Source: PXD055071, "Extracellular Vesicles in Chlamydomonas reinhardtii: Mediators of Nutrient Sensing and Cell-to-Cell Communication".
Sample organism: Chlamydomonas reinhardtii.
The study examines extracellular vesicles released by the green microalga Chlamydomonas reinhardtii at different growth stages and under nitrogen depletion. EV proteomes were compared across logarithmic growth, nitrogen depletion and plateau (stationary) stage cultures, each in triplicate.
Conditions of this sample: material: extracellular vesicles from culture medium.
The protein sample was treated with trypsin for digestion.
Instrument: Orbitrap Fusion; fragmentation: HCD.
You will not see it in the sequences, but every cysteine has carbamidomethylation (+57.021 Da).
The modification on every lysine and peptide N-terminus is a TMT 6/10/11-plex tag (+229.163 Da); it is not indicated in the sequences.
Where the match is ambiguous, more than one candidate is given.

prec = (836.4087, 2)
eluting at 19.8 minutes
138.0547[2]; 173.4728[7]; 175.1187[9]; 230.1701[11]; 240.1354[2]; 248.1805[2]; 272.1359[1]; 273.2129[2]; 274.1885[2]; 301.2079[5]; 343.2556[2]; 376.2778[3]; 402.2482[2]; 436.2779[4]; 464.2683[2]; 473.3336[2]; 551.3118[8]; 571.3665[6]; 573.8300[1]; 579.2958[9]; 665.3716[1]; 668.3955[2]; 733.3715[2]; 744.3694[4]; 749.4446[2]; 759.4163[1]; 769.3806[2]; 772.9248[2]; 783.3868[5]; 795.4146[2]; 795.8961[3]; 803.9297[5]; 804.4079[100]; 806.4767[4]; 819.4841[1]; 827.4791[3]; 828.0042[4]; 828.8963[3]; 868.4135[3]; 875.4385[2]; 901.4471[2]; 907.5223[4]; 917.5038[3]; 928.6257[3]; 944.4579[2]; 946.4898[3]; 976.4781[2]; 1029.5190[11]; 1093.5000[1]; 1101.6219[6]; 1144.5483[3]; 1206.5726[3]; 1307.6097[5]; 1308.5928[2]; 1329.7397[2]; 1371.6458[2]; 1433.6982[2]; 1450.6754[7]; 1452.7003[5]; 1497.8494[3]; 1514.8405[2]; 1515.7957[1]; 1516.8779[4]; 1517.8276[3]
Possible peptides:
1. AYDM(+15.99)AALCELNR (secure, 99%)
PTMs: oxidation on M4
Molecular formula: C67[13C]4H115N18[15N]O23S2
Mass error: +4.1 ppm
Explained intensity: 60%
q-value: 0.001
Protein's organism: Chlamydomonas reinhardtii
Neutral mass: 1670.803 Da
Order not fixed by the main ion series: L7-E9, L10-N11
Ion assignments:
804.4079  y6
1029.5190  y9-CH4SO
230.1701  tag ion
579.2958  b3
175.1187  y1
551.3118  a3
301.2079  b1
1307.6097  y11-CH4SO
436.2779  a2
946.4898  y8
1144.5483  y10-CH4SO
868.4135  b6
1206.5726  b9-CH4SO
273.2129  a1
402.2482  y3
1433.6982  b11-CH4SO
875.4385  y7
733.3715  b5-CH4SO
464.2683  b2
1093.5000  y9
272.1359  y2-NH3